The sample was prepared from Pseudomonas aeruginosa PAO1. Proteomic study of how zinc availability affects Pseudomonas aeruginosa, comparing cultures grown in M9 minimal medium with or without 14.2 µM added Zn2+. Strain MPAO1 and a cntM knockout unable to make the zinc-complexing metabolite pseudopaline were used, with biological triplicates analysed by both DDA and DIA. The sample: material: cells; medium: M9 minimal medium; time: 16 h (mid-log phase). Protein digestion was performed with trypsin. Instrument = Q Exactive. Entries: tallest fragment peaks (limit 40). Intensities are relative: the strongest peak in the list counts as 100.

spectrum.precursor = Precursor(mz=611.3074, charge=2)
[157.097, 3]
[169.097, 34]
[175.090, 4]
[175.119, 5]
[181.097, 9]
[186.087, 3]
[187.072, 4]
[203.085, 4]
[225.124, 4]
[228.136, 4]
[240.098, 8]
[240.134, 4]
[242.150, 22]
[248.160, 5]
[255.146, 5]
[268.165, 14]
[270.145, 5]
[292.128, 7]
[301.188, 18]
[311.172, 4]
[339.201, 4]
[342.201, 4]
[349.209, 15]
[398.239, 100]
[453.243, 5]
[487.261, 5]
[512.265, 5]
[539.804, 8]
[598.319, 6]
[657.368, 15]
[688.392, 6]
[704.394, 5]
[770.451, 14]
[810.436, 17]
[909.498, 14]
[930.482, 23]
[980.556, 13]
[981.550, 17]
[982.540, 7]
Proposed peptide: YQC(+57.02)LGLGSAPR - 0.99
Molecular formula: C52H84N16O16S; Theoretical neutral mass: 1220.5972 Da; Precursor mass error: +2.5 ppm; Matched intensity: 17%; Bonds covered: 5 of 10; Source protein: histidine kinase (roxS, Q9HVS7); Position in protein: 303-313; Species: Pseudomonas aeruginosa; Measured neutral mass: 1220.600 Da; Order taken from the database: Y1-Q2, G5-L6, G7-P10
Identified fragments: [(175.119, "y1+"), (255.146, "y2-NH3+"), (292.128, "b2+"), (487.261, "y5+"), (657.368, "y7+"), (770.451, "y8+"), (930.482, "y9+")]
Likely also present: AAPAVANLYTTK, charge 2, m/z 610.34; its peaks: b3+ 240.134, y2+ 248.160, b4+ 311.172, y3+ 349.209, y7+ 810.436, y8+ 909.498